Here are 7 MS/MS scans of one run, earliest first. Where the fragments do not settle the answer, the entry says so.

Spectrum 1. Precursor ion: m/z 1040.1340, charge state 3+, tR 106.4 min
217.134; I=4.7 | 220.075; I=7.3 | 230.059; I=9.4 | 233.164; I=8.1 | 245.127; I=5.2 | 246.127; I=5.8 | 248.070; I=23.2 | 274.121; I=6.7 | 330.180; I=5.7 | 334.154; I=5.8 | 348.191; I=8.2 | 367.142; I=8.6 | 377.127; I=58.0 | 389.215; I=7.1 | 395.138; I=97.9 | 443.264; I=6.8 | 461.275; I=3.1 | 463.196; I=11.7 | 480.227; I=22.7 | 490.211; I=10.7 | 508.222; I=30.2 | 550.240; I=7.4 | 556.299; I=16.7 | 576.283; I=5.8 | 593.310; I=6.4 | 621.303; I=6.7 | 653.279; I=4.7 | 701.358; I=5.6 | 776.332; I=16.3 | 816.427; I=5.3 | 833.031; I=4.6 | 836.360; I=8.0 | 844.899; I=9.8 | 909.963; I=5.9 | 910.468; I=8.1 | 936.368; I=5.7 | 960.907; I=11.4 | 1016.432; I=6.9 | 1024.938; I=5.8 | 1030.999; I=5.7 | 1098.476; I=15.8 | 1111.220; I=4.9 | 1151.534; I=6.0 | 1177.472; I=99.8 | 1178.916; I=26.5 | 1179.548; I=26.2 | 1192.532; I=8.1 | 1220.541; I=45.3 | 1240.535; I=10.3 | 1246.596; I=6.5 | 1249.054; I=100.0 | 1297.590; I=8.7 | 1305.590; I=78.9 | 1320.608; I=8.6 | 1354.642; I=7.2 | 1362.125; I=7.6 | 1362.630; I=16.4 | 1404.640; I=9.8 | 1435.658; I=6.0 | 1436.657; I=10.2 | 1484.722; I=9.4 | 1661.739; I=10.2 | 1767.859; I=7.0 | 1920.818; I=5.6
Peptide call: C[Carbamidomethyl]SFILGPFFQGSDQEVKPGSC[Carbamidomethyl]PEC[Carbamidomethyl]QSR via the M+1 peak
Confidence in the match: 0.99
Fragment ions:
217.134; I=4.7 [?] | 220.075; I=7.3 [a2] | 230.059; I=9.4 [b2-H2O] | 233.164; I=8.1 [?] | 245.127; I=5.2 [y2-NH3] | 246.127; I=5.8 [?] | 248.070; I=23.2 [b2] | 274.121; I=6.7 [?] | 330.180; I=5.7 [int(SFI-H2O)] | 334.154; I=5.8 [?] | 348.191; I=8.2 [int(SFI)] | 367.142; I=8.6 [a3] | 377.127; I=58.0 [b3-H2O] | 389.215; I=7.1 [?] | 395.138; I=97.9 [b3] | 443.264; I=6.8 [?] | 461.275; I=3.1 [int(SFIL)] | 463.196; I=11.7 [?] | 480.227; I=22.7 [a4] | 490.211; I=10.7 [b4-H2O] | 508.222; I=30.2 [b4] | 550.240; I=7.4 [y4] | 556.299; I=16.7 [?] | 576.283; I=5.8 [?] | 593.310; I=6.4 [a5] | 621.303; I=6.7 [b5] | 653.279; I=4.7 [y11++] | 701.358; I=5.6 [?] | 776.332; I=16.3 [y6] | 816.427; I=5.3 [?] | 833.031; I=4.6 [?] | 836.360; I=8.0 [?] | 844.899; I=9.8 [?] | 909.963; I=5.9 [?] | 910.468; I=8.1 [?] | 936.368; I=5.7 [y7] | 960.907; I=11.4 [y17++] | 1016.432; I=6.9 [y18-NH3++] | 1024.938; I=5.8 [y18++] | 1030.999; I=5.7 [?] | 1098.476; I=15.8 [y19++] | 1111.220; I=4.9 [?] | 1151.534; I=6.0 [?] | 1177.472; I=99.8 [y10] | 1178.916; I=26.5 [?] | 1179.548; I=26.2 [b10-H2O] | 1192.532; I=8.1 [?] | 1220.541; I=45.3 [y21++] | 1240.535; I=10.3 [y22-NH3++] | 1246.596; I=6.5 [?] | 1249.054; I=100.0 [y22++] | 1297.590; I=8.7 [?] | 1305.590; I=78.9 [y11] | 1320.608; I=8.6 [?] | 1354.642; I=7.2 [?] | 1362.125; I=7.6 [y24++] | 1362.630; I=16.4 [y24++ M+1] | 1404.640; I=9.8 [y12] | 1435.658; I=6.0 [y25++] | 1436.657; I=10.2 [?] | 1484.722; I=9.4 [?] | 1661.739; I=10.2 [y14] | 1767.859; I=7.0 [?] | 1920.818; I=5.6 [y17]

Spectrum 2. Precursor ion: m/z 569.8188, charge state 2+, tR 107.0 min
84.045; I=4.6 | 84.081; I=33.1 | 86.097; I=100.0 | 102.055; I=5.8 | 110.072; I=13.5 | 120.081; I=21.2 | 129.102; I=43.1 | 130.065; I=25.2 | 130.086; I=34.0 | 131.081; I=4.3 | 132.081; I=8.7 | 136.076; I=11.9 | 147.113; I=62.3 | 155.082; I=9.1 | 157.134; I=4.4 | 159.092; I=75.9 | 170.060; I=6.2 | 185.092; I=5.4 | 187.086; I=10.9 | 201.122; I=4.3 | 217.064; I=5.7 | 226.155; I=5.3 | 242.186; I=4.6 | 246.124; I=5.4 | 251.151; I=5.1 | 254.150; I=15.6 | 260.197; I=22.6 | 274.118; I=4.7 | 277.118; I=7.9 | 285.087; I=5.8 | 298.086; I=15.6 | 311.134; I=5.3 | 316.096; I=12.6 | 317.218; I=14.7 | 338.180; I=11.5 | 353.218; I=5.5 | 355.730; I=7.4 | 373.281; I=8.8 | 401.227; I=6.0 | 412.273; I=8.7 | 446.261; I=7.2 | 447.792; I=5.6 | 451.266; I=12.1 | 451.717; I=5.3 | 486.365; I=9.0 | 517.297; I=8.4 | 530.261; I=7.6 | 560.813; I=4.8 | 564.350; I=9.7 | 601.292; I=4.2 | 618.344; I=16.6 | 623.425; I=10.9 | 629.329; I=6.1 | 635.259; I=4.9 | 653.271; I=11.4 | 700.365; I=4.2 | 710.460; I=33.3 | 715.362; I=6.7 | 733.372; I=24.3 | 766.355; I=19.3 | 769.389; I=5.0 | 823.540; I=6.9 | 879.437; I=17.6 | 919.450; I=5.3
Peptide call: C[Pyro-carbamidomethyl]TALSHLLLK
Confidence in the match: 0.75
Fragment ions:
84.045; I=4.6 [?] | 84.081; I=33.1 [imm K-NH3] | 86.097; I=100.0 [imm L/I] | 102.055; I=5.8 [?] | 110.072; I=13.5 [imm H] | 120.081; I=21.2 [?] | 129.102; I=43.1 [y1-H2O] | 130.065; I=25.2 [?] | 130.086; I=34.0 [y1-NH3] | 131.081; I=4.3 [?] | 132.081; I=8.7 [?] | 136.076; I=11.9 [?] | 147.113; I=62.3 [y1] | 155.082; I=9.1 [?] | 157.134; I=4.4 [?] | 159.092; I=75.9 [?] | 170.060; I=6.2 [?] | 185.092; I=5.4 [?] | 187.086; I=10.9 [?] | 201.122; I=4.3 [int(LS)] | 217.064; I=5.7 [a2] | 226.155; I=5.3 [?] | 242.186; I=4.6 [y2-H2O] | 246.124; I=5.4 [?] | 251.151; I=5.1 [int(HL)] | 254.150; I=15.6 [?] | 260.197; I=22.6 [y2] | 274.118; I=4.7 [?] | 277.118; I=7.9 [?] | 285.087; I=5.8 [?] | 298.086; I=15.6 [b3-H2O] | 311.134; I=5.3 [?] | 316.096; I=12.6 [b3] | 317.218; I=14.7 [?] | 338.180; I=11.5 [int(LSH)] | 353.218; I=5.5 [?] | 355.730; I=7.4 [y6++] | 373.281; I=8.8 [y3] | 401.227; I=6.0 [?] | 412.273; I=8.7 [y7++] | 446.261; I=7.2 [?] | 447.792; I=5.6 [y8++] | 451.266; I=12.1 [int(LSHL)] | 451.717; I=5.3 [?] | 486.365; I=9.0 [y4] | 517.297; I=8.4 [?] | 530.261; I=7.6 [?] | 560.813; I=4.8 [precursor-H2O++] | 564.350; I=9.7 [?] | 601.292; I=4.2 [?] | 618.344; I=16.6 [?] | 623.425; I=10.9 [y5] | 629.329; I=6.1 [?] | 635.259; I=4.9 [b6-H2O] | 653.271; I=11.4 [b6] | 700.365; I=4.2 [?] | 710.460; I=33.3 [y6] | 715.362; I=6.7 [?] | 733.372; I=24.3 [?] | 766.355; I=19.3 [b7] | 769.389; I=5.0 [?] | 823.540; I=6.9 [y7] | 879.437; I=17.6 [b8] | 919.450; I=5.3 [?]

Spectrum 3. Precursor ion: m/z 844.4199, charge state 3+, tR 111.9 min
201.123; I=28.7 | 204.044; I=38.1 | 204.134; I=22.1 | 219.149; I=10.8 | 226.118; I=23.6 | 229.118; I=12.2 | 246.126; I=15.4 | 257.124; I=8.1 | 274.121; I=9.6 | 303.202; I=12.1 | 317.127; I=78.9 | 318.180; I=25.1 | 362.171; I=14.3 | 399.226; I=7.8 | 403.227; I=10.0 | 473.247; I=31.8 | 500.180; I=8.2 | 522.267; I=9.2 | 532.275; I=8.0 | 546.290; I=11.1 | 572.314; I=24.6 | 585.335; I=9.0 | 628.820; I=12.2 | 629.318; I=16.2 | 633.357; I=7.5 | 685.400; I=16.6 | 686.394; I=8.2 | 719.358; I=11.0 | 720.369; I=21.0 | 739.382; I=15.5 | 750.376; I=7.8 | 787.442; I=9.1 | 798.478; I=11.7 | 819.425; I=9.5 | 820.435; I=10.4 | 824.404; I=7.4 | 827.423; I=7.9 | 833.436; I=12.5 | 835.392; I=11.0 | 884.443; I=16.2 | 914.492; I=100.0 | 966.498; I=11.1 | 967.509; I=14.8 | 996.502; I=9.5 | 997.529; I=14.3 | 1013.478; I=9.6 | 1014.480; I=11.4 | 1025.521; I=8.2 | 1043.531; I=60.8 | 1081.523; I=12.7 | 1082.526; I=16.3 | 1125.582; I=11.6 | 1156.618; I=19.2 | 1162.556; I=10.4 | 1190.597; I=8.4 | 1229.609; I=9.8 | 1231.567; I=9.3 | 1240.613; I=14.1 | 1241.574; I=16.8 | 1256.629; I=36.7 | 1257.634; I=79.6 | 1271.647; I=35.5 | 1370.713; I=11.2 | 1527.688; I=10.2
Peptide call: SIDLRPSDLQDKMEDINAWVGK via the M+1 peak
Confidence in the match: 0.55
Other contenders: SIDLRPSDLQDKMEDIN[Deamidated]AWVGK 0.30
Fragment ions, taking the likeliest candidate:
201.123; I=28.7 [b2] | 204.044; I=38.1 [?] | 204.134; I=22.1 [y2] | 219.149; I=10.8 [?] | 226.118; I=23.6 [?] | 229.118; I=12.2 [?] | 246.126; I=15.4 [?] | 257.124; I=8.1 [?] | 274.121; I=9.6 [?] | 303.202; I=12.1 [y3] | 317.127; I=78.9 [?] | 318.180; I=25.1 [?] | 362.171; I=14.3 [?] | 399.226; I=7.8 [?] | 403.227; I=10.0 [?] | 473.247; I=31.8 [?] | 500.180; I=8.2 [?] | 522.267; I=9.2 [?] | 532.275; I=8.0 [?] | 546.290; I=11.1 [?] | 572.314; I=24.6 [?] | 585.335; I=9.0 [b5] | 628.820; I=12.2 [?] | 629.318; I=16.2 [?] | 633.357; I=7.5 [?] | 685.400; I=16.6 [?] | 686.394; I=8.2 [?] | 719.358; I=11.0 [?] | 720.369; I=21.0 [?] | 739.382; I=15.5 [?] | 750.376; I=7.8 [b13++] | 787.442; I=9.1 [y7] | 798.478; I=11.7 [?] | 819.425; I=9.5 [?] | 820.435; I=10.4 [?] | 824.404; I=7.4 [?] | 827.423; I=7.9 [?] | 833.436; I=12.5 [?] | 835.392; I=11.0 [?] | 884.443; I=16.2 [b8] | 914.492; I=100.0 [?] | 966.498; I=11.1 [?] | 967.509; I=14.8 [?] | 996.502; I=9.5 [?] | 997.529; I=14.3 [b9] | 1013.478; I=9.6 [?] | 1014.480; I=11.4 [y9-NH3] | 1025.521; I=8.2 [?] | 1043.531; I=60.8 [?] | 1081.523; I=12.7 [?] | 1082.526; I=16.3 [?] | 1125.582; I=11.6 [b10] | 1156.618; I=19.2 [?] | 1162.556; I=10.4 [y10] | 1190.597; I=8.4 [?] | 1229.609; I=9.8 [?] | 1231.567; I=9.3 [?] | 1240.613; I=14.1 [b11] | 1241.574; I=16.8 [?] | 1256.629; I=36.7 [?] | 1257.634; I=79.6 [?] | 1271.647; I=35.5 [?] | 1370.713; I=11.2 [?] | 1527.688; I=10.2 [?]

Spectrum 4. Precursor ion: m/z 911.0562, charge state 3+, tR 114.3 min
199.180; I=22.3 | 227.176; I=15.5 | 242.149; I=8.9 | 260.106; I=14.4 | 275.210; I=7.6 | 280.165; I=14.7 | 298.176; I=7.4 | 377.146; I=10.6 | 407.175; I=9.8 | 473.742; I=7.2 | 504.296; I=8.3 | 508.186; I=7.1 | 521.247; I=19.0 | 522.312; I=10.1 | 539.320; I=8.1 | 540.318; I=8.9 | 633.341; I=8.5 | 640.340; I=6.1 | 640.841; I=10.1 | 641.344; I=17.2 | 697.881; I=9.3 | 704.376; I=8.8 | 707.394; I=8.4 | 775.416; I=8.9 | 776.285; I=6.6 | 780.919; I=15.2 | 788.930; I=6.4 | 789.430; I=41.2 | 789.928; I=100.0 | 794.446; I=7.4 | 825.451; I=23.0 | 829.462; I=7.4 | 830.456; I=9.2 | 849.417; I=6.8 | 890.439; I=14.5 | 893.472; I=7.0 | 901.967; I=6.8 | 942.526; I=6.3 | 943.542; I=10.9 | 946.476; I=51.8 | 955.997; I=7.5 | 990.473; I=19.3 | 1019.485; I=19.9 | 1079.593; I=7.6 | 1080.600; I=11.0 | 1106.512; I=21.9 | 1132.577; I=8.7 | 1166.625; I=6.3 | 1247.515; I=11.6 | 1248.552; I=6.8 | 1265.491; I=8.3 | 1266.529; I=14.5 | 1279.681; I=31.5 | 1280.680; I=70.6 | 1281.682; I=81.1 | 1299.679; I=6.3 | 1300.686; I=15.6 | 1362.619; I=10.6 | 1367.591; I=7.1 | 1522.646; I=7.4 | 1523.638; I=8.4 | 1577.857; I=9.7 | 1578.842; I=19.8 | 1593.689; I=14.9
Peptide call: [Carbamyl]-DAFMMHPTFGSVTC[Carbamidomethyl]C[Carbamidomethyl]PTNIGTGMR
Confidence in the match: 0.35
Fragment ions:
199.180; I=22.3 [?] | 227.176; I=15.5 [?] | 242.149; I=8.9 [?] | 260.106; I=14.4 [?] | 275.210; I=7.6 [?] | 280.165; I=14.7 [?] | 298.176; I=7.4 [?] | 377.146; I=10.6 [b3] | 407.175; I=9.8 [?] | 473.742; I=7.2 [y9++] | 504.296; I=8.3 [?] | 508.186; I=7.1 [b4] | 521.247; I=19.0 [y5] | 522.312; I=10.1 [?] | 539.320; I=8.1 [?] | 540.318; I=8.9 [?] | 633.341; I=8.5 [?] | 640.340; I=6.1 [?] | 640.841; I=10.1 [?] | 641.344; I=17.2 [?] | 697.881; I=9.3 [?] | 704.376; I=8.8 [?] | 707.394; I=8.4 [?] | 775.416; I=8.9 [?] | 776.285; I=6.6 [b6] | 780.919; I=15.2 [?] | 788.930; I=6.4 [?] | 789.430; I=41.2 [?] | 789.928; I=100.0 [?] | 794.446; I=7.4 [?] | 825.451; I=23.0 [?] | 829.462; I=7.4 [?] | 830.456; I=9.2 [?] | 849.417; I=6.8 [y8] | 890.439; I=14.5 [?] | 893.472; I=7.0 [?] | 901.967; I=6.8 [?] | 942.526; I=6.3 [?] | 943.542; I=10.9 [?] | 946.476; I=51.8 [y9] | 955.997; I=7.5 [?] | 990.473; I=19.3 [?] | 1019.485; I=19.9 [?] | 1079.593; I=7.6 [?] | 1080.600; I=11.0 [?] | 1106.512; I=21.9 [y10] | 1132.577; I=8.7 [?] | 1166.625; I=6.3 [?] | 1247.515; I=11.6 [b11-H2O] | 1248.552; I=6.8 [y11-H2O] | 1265.491; I=8.3 [b11] | 1266.529; I=14.5 [y11] | 1279.681; I=31.5 [?] | 1280.680; I=70.6 [?] | 1281.682; I=81.1 [?] | 1299.679; I=6.3 [?] | 1300.686; I=15.6 [?] | 1362.619; I=10.6 [?] | 1367.591; I=7.1 [y12] | 1522.646; I=7.4 [?] | 1523.638; I=8.4 [?] | 1577.857; I=9.7 [?] | 1578.842; I=19.8 [?] | 1593.689; I=14.9 [y15-NH3]

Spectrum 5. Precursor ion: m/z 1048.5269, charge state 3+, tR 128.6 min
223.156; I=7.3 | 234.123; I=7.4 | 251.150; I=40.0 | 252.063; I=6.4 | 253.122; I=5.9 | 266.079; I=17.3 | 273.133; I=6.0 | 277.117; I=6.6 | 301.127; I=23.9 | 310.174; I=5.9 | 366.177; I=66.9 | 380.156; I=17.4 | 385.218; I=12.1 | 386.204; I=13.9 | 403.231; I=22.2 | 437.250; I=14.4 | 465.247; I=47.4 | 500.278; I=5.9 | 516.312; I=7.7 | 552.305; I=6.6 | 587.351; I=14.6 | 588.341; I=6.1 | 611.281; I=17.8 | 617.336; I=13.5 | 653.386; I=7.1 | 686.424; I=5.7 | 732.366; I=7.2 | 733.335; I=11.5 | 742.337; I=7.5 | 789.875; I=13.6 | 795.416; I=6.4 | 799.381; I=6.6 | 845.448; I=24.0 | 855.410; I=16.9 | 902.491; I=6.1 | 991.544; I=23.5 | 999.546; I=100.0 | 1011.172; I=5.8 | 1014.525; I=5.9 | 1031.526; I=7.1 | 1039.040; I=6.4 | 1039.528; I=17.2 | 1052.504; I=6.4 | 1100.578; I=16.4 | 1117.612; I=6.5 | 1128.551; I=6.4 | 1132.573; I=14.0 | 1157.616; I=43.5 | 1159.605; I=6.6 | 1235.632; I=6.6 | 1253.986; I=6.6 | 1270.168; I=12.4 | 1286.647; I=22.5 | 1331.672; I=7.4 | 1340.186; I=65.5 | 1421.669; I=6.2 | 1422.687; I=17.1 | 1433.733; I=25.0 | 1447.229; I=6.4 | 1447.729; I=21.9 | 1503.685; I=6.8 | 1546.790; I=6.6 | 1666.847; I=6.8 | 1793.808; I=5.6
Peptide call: FKGYDPAC[Carbamidomethyl]LC[Carbamidomethyl]VATLLFEGTPSEVAIQQK via the M+1 peak
Confidence in the match: 0.99
Fragment ions:
223.156; I=7.3 [?] | 234.123; I=7.4 [?] | 251.150; I=40.0 [?] | 252.063; I=6.4 [?] | 253.122; I=5.9 [?] | 266.079; I=17.3 [?] | 273.133; I=6.0 [?] | 277.117; I=6.6 [?] | 301.127; I=23.9 [?] | 310.174; I=5.9 [?] | 366.177; I=66.9 [?] | 380.156; I=17.4 [?] | 385.218; I=12.1 [y3-H2O] | 386.204; I=13.9 [y3-NH3] | 403.231; I=22.2 [y3] | 437.250; I=14.4 [?] | 465.247; I=47.4 [?] | 500.278; I=5.9 [y9++] | 516.312; I=7.7 [y4] | 552.305; I=6.6 [?] | 587.351; I=14.6 [y5] | 588.341; I=6.1 [?] | 611.281; I=17.8 [b5] | 617.336; I=13.5 [?] | 653.386; I=7.1 [?] | 686.424; I=5.7 [y6] | 732.366; I=7.2 [?] | 733.335; I=11.5 [b13-H2O++] | 742.337; I=7.5 [b13++] | 789.875; I=13.6 [b14-H2O++] | 795.416; I=6.4 [?] | 799.381; I=6.6 [?] | 845.448; I=24.0 [?] | 855.410; I=16.9 [b15++] | 902.491; I=6.1 [y8] | 991.544; I=23.5 [?] | 999.546; I=100.0 [y9] | 1011.172; I=5.8 [?] | 1014.525; I=5.9 [?] | 1031.526; I=7.1 [?] | 1039.040; I=6.4 [?] | 1039.528; I=17.2 [?] | 1052.504; I=6.4 [b9] | 1100.578; I=16.4 [y10] | 1117.612; I=6.5 [?] | 1128.551; I=6.4 [?] | 1132.573; I=14.0 [?] | 1157.616; I=43.5 [y11] | 1159.605; I=6.6 [?] | 1235.632; I=6.6 [?] | 1253.986; I=6.6 [?] | 1270.168; I=12.4 [?] | 1286.647; I=22.5 [y12] | 1331.672; I=7.4 [?] | 1340.186; I=65.5 [?] | 1421.669; I=6.2 [?] | 1422.687; I=17.1 [?] | 1433.733; I=25.0 [y13] | 1447.229; I=6.4 [?] | 1447.729; I=21.9 [?] | 1503.685; I=6.8 [?] | 1546.790; I=6.6 [y14] | 1666.847; I=6.8 [?] | 1793.808; I=5.6 [?]

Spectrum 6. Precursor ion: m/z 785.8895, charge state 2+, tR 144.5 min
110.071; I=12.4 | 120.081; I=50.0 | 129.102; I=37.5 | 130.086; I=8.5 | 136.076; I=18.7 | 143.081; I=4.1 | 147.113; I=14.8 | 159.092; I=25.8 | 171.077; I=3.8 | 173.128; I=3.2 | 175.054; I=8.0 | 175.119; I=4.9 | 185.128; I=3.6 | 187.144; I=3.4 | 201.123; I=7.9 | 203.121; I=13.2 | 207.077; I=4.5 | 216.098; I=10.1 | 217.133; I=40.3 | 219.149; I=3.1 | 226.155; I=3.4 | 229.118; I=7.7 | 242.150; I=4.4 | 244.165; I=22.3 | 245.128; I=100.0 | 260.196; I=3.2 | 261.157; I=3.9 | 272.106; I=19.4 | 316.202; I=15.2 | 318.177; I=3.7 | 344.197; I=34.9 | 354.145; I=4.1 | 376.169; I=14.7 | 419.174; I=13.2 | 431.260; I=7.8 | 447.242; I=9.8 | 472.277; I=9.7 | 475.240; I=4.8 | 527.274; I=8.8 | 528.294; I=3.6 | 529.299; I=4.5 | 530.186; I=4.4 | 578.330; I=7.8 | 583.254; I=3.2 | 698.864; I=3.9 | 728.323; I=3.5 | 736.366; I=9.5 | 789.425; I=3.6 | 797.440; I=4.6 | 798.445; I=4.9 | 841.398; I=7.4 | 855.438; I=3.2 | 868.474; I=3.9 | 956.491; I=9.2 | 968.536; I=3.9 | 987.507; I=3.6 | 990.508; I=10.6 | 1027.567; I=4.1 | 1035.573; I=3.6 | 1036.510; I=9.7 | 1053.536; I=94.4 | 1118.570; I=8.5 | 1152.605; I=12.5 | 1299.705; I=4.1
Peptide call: [Carbamyl]-MPFVPTNYFLGNK
Confidence in the match: 0.90
Fragment ions:
110.071; I=12.4 [?] | 120.081; I=50.0 [imm F] | 129.102; I=37.5 [y1-H2O] | 130.086; I=8.5 [y1-NH3] | 136.076; I=18.7 [imm Y] | 143.081; I=4.1 [?] | 147.113; I=14.8 [y1] | 159.092; I=25.8 [?] | 171.077; I=3.8 [?] | 173.128; I=3.2 [?] | 175.054; I=8.0 [b1] | 175.119; I=4.9 [?] | 185.128; I=3.6 [?] | 187.144; I=3.4 [?] | 201.123; I=7.9 [?] | 203.121; I=13.2 [?] | 207.077; I=4.5 [?] | 216.098; I=10.1 [?] | 217.133; I=40.3 [?] | 219.149; I=3.1 [?] | 226.155; I=3.4 [?] | 229.118; I=7.7 [?] | 242.150; I=4.4 [?] | 244.165; I=22.3 [?] | 245.128; I=100.0 [?] | 260.196; I=3.2 [?] | 261.157; I=3.9 [y2] | 272.106; I=19.4 [b2] | 316.202; I=15.2 [?] | 318.177; I=3.7 [y3] | 344.197; I=34.9 [int(PFV)] | 354.145; I=4.1 [?] | 376.169; I=14.7 [?] | 419.174; I=13.2 [b3] | 431.260; I=7.8 [y4] | 447.242; I=9.8 [?] | 472.277; I=9.7 [?] | 475.240; I=4.8 [?] | 527.274; I=8.8 [y9++] | 528.294; I=3.6 [?] | 529.299; I=4.5 [?] | 530.186; I=4.4 [?] | 578.330; I=7.8 [y5] | 583.254; I=3.2 [?] | 698.864; I=3.9 [y12++] | 728.323; I=3.5 [?] | 736.366; I=9.5 [int(PTNYFL)] | 789.425; I=3.6 [?] | 797.440; I=4.6 [?] | 798.445; I=4.9 [?] | 841.398; I=7.4 [?] | 855.438; I=3.2 [y7] | 868.474; I=3.9 [?] | 956.491; I=9.2 [y8] | 968.536; I=3.9 [?] | 987.507; I=3.6 [?] | 990.508; I=10.6 [?] | 1027.567; I=4.1 [?] | 1035.573; I=3.6 [?] | 1036.510; I=9.7 [y9-NH3] | 1053.536; I=94.4 [y9] | 1118.570; I=8.5 [?] | 1152.605; I=12.5 [y10] | 1299.705; I=4.1 [?]

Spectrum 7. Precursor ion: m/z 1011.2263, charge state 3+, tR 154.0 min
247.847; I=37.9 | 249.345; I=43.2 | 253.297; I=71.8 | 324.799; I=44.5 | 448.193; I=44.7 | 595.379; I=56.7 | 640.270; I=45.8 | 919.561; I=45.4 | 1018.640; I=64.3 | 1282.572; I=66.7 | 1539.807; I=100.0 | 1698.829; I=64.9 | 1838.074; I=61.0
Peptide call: LPTLVAPGGIVVLTC[Carbamidomethyl]PFTWLEEYTPKK via the M+2 peak
Confidence in the match: 0.60
Fragment ions:
247.847; I=37.9 [?] | 249.345; I=43.2 [?] | 253.297; I=71.8 [?] | 324.799; I=44.5 [?] | 448.193; I=44.7 [?] | 595.379; I=56.7 [b6] | 640.270; I=45.8 [?] | 919.561; I=45.4 [b10] | 1018.640; I=64.3 [b11] | 1282.572; I=66.7 [?] | 1539.807; I=100.0 [?] | 1698.829; I=64.9 [y13] | 1838.074; I=61.0 [?]

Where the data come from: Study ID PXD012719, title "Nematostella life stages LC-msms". Sample: Nematostella vectensis. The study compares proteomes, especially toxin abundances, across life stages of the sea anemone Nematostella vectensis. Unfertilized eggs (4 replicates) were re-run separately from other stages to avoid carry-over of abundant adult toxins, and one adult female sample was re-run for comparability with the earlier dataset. Digest: trypsin. Mass spectrometer: Q Exactive. Fragmentation method: HCD.